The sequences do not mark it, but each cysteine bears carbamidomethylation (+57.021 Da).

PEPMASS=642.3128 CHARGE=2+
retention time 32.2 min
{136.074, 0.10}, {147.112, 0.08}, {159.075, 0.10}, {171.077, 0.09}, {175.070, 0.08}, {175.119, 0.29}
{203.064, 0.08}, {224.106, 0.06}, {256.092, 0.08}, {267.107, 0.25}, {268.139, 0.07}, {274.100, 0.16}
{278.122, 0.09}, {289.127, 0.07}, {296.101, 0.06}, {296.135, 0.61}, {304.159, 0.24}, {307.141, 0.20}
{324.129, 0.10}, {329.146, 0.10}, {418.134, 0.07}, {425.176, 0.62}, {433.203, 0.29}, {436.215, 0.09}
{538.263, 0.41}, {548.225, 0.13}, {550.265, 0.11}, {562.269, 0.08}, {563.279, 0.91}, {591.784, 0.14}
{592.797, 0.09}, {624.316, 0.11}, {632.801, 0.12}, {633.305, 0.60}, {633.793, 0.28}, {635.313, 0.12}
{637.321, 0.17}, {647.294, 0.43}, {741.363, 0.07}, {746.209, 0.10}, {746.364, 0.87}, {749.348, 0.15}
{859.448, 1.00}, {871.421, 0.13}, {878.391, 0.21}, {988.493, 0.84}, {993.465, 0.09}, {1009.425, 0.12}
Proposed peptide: TGHEIVVDEER
Estimated confidence: 99%
Modifications: none | Chemical formula: C53H86N16O21 | Intensity explained: 75% | Precursor neutral mass: 1282.611 Da | Residues the ladder does not order: none
Peak assignments:
159.075,b2
175.119,y1
267.107,internal HE
268.139,a3
278.122,b3-H2O
296.135,b3
304.159,y2
324.129,internal GHE
425.176,b4
433.203,y3
538.263,b5
548.225,y4
563.279,y9++
591.784,y10++
633.305,parent-H2O++
633.793,parent-NH3++
637.321,b6
647.294,y5
746.364,y6
859.448,y7
988.493,y8

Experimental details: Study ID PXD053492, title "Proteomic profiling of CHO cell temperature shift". Species: Cricetulus griseus. Conditions of this sample: strain: CHO-K1 (monoclonal antibody producing); material: cells; medium: SFM-II; treatment: temperature shift to 31 °C. For digestion, trypsin was used. The fragmentation method was HCD, and the measurements were made on Orbitrap Eclipse.